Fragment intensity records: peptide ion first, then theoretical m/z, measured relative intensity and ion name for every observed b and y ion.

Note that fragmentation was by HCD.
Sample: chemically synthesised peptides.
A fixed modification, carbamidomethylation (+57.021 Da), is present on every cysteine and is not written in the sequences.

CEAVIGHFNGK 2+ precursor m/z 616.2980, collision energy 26
147.113 <76> <y1>
204.134 <120> <y2>
290.081 <619> <b2>
318.177 <88> <y3>
361.118 <1000> <b3>
460.186 <513> <b4>
465.246 <160> <y4>
471.761 <106> <y9^2+>
536.283 <55> <y10^2+>
573.270 <81> <b5>
602.305 <135> <y5>
659.326 <772> <y6>
767.350 <64> <b7>
772.410 <988> <y7>
871.478 <396> <y8>
914.419 <78> <b8>
942.516 <715> <y9>
1028.462 <79> <b9>
1071.558 <36> <y10>
1085.483 <31> <b10>

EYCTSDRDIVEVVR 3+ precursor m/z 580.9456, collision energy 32
175.119 <176> <y1>
187.132 <2> <y3^2+>
274.187 <56> <y2>
293.113 <32> <b2>
301.187 <20> <y5^2+>
373.256 <186> <y3>
453.144 <14> <b3>
493.293 <186> <y8^2+>
502.298 <419> <y4>
514.193 <4> <b8^2+>
550.807 <112> <y9^2+>
594.323 <546> <y10^2+>
601.367 <329> <y5>
644.846 <1000> <y11^2+>
714.451 <63> <y6>
724.862 <893> <y12^2+>
806.393 <58> <y13^2+>
829.478 <38> <y7>
1027.379 <14> <b8>
1140.463 <5> <b9>

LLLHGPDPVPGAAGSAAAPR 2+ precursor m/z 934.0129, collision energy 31
175.119 <19> <y1>
227.175 <76> <b2>
272.172 <40> <y2>
340.259 <10> <b3>
343.209 <16> <y3>
414.246 <12> <y4>
463.246 <26> <y11^2+>
477.318 <200> <b4>
534.340 <174> <b5>
561.307 <9> <y13^2+>
629.337 <36> <y7>
667.347 <11> <y15^2+>
695.857 <46> <y16^2+>
700.374 <26> <y8>
746.420 <321> <b7>
764.387 <510> <y17^2+>
771.411 <17> <y9>
820.929 <133> <y18^2+>
828.432 <33> <y10>
877.471 <22> <y19^2+>
925.485 <542> <y11>
942.541 <110> <b9>
1024.553 <18> <y12>
1121.606 <1000> <y13>
1167.652 <11> <b12>
1236.633 <43> <y14>
1238.689 <10> <b13>
1333.686 <247> <y15>
1390.707 <423> <y16>
1527.766 <39> <y17>
1595.854 <23> <b18>

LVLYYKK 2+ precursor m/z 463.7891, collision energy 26
147.113 <156> <y1>
213.160 <569> <b2>
275.208 <62> <y2>
326.244 <72> <b3>
357.713 <158> <y5^2+>
407.247 <35> <y6^2+>
438.271 <114> <y3>
601.334 <263> <y4>
714.419 <1000> <y5>
813.487 <110> <y6>

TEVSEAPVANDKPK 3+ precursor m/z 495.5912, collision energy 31
147.113 <73> <y1>
231.098 <1000> <b2>
244.166 <150> <y2>
301.169 <12> <y5^2+>
330.166 <91> <b3>
336.687 <40> <y6^2+>
372.261 <106> <y3>
417.198 <22> <b4>
434.748 <796> <y8^2+>
470.267 <336> <y9^2+>
487.287 <69> <y4>
534.788 <81> <y10^2+>
546.241 <39> <b5>
578.304 <427> <y11^2+>
601.330 <216> <y5>
617.278 <179> <b6>
627.838 <404> <y12^2+>
672.367 <555> <y6>
692.359 <35> <y13^2+>
714.330 <41> <b7>
771.436 <189> <y7>
868.489 <787> <y8>
939.526 <128> <y9>
1068.568 <46> <y10>
1155.600 <46> <y11>

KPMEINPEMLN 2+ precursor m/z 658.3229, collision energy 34
133.061 <1000> <y1>
226.155 <72> <b2>
246.145 <613> <y2>
357.186 <195> <b6^2+>
377.185 <52> <y3>
405.713 <102> <b7^2+>
470.234 <189> <b8^2+>
486.238 <121> <b4>
535.754 <44> <b9^2+>
599.322 <284> <b5>
603.281 <45> <y5>
713.365 <978> <b6>
939.460 <992> <b8>
1070.501 <869> <b9>
1183.585 <99> <b10>

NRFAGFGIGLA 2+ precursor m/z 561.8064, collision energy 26
203.139 <89> <y2>
260.160 <61> <y3>
271.151 <16> <b2>
373.245 <17> <y4>
375.688 <42> <b7^2+>
430.266 <12> <y5>
432.230 <68> <b8^2+>
460.741 <202> <b9^2+>
489.257 <36> <b4>
517.283 <23> <b10^2+>
546.278 <21> <b5>
577.334 <7> <y6>
634.356 <8> <y7>
693.347 <101> <b6>
750.368 <280> <b7>
852.461 <8> <y9>
863.452 <343> <b8>
920.474 <1000> <b9>
1033.558 <22> <b10>

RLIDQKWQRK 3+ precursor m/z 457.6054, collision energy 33
147.113 <43> <y1>
270.192 <83> <b2>
303.214 <43> <y2>
309.180 <45> <y4^2+>
373.227 <56> <y5^2+>
383.277 <138> <b3>
431.272 <233> <y3>
437.256 <65> <y6^2+>
470.772 <28> <b7^2+>
498.303 <1000> <b4>
551.312 <11> <y8^2+>
607.854 <8> <y9^2+>
612.852 <19> <b9^2+>
617.352 <692> <y4>
626.362 <173> <b5>
745.447 <87> <y5>
754.457 <96> <b6>
873.505 <11> <y6>

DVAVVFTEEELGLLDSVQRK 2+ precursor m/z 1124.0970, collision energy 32
215.103 <305> <b2>
286.140 <1000> <b3>
385.208 <789> <b4>
484.277 <256> <b5>
617.373 <361> <y5>
845.484 <101> <y7>
882.462 <101> <y15^2+>
931.997 <116> <y16^2+>
981.531 <87> <y17^2+>
1015.589 <538> <y9>
1128.674 <149> <y10>
1257.716 <273> <y11>
1386.759 <133> <y12>
1515.794 <145> <b14>
1515.801 <145> <y13>
1616.849 <488> <y14>
1763.917 <458> <y15>
1862.986 <110> <y16>

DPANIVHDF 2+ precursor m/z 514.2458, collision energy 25
166.086 <209> <y1>
213.087 <594> <b2>
281.113 <193> <y2>
284.124 <541> <b3>
374.193 <166> <b7^2+>
398.167 <421> <b4>
408.206 <59> <y7^2+>
418.172 <677> <y3>
431.706 <283> <b8^2+>
456.732 <1000> <y8^2+>
511.251 <292> <b5>
517.241 <829> <y4>
610.320 <131> <b6>
630.325 <487> <y5>
744.367 <980> <y6>
747.378 <121> <b7>
815.405 <911> <y7>
912.457 <18> <y8>

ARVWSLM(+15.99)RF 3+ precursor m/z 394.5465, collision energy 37
166.086 <671> <y1>
228.146 <1000> <b2>
322.187 <218> <y2>
327.214 <354> <b3>
469.223 <653> <y3>
513.293 <234> <b4>
582.307 <558> <y4>
600.325 <348> <b5>
669.339 <132> <y5>

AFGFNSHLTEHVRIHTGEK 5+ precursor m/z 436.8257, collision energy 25
147.113 <233> <y1>
219.113 <184> <b2>
434.225 <88> <y4>
436.234 <970> <y11^3+>
470.272 <44> <y8^2+>
519.615 <274> <y13^3+>
538.802 <35> <y9^2+>
548.625 <215> <y14^3+>
586.640 <1000> <y15^3+>
603.323 <35> <y10^2+>
635.655 <120> <b17^3+>
635.662 <120> <y16^3+>
653.847 <156> <y11^2+>
654.670 <523> <y17^3+>
684.367 <28> <y6>
710.389 <230> <y12^2+>
778.918 <38> <y13^2+>